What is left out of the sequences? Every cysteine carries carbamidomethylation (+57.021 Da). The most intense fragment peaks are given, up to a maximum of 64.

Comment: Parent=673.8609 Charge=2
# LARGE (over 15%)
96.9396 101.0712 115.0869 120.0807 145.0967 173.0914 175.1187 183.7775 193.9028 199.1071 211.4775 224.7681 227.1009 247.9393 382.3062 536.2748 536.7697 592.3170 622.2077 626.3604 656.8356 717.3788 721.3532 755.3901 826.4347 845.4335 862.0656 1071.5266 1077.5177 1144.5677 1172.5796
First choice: IREQVEAFQAR (confidence 99%)
PTMs: none; Molecular formula: C58H95N19O18; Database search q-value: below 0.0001; Organism: Nitrospira moscoviensis; Stretches of unproven order: I1-R2, E3-V5, F8-A10
Peak annotations:
101.07	immonium Q
120.08	immonium F
175.12	y1
592.32	y5
626.36	b5
721.35	y6
755.39	b6
826.43	b7
1077.52	y9
1172.58	b10

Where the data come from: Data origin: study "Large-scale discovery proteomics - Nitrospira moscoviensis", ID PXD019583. Sample source (organism): Nitrospira moscoviensis. Recorded for this sample: run type: fraction series; strain: M-1; genome: NZ_CP011801.1; material: cells; medium: NOB mineral salts medium with nitrite; setting: membrane bioreactor, steady state; extract: soluble protein fraction, high pH reversed-phase fractionated; fraction: high pH fraction 8. Enzyme used for proteolysis: trypsin. The experiment used Q Exactive as its mass spectrometer.